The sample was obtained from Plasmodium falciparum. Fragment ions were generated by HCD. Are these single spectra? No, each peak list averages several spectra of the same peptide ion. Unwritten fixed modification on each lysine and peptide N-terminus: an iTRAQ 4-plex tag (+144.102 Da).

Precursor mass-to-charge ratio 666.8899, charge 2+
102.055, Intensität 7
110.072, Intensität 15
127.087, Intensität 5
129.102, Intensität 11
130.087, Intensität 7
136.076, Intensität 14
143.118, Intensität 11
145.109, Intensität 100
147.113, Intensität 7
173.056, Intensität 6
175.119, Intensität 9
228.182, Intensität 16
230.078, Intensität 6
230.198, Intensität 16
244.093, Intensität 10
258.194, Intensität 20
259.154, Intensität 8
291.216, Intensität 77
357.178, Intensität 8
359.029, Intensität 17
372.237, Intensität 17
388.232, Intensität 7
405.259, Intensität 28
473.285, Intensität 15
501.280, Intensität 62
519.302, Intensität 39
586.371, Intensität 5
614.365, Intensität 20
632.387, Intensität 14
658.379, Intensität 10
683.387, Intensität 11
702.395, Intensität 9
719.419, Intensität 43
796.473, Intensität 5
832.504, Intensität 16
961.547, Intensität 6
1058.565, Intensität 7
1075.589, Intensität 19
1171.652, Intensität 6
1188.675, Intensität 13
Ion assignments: 291.216: y1 | 405.259: y2 | 519.302: y3 | 632.387: y4 | 719.419: y5 | 832.504: y6 | 961.547: y7 | 1075.589: y8 | 258.194: b1 | 372.237: b2 | 501.280: b3 | 614.365: b4 | 388.232: y2-NH3 | 702.395: y5-NH3 | 1058.565: y8-NH3 | 683.387: b5-H2O | 796.473: b6-H2O | 230.198: a1 | 473.285: a3 | 586.371: a4 | 658.379: precursor-NH3++ | 244.093: int NE | 357.178: int NEI | 102.055: immonium E | 145.109: tag ion
First choice: INEISINNK
Match confidence: 0.99
Not ruled out: none close
Modifications: only the fixed ones
Elemental formula: C52[13C]6H101N15[15N]2O18
Cleavages seen: 8 of 8
Protein match: Aminopeptidase N (M1AAP, O96935)
Position in protein: 253-261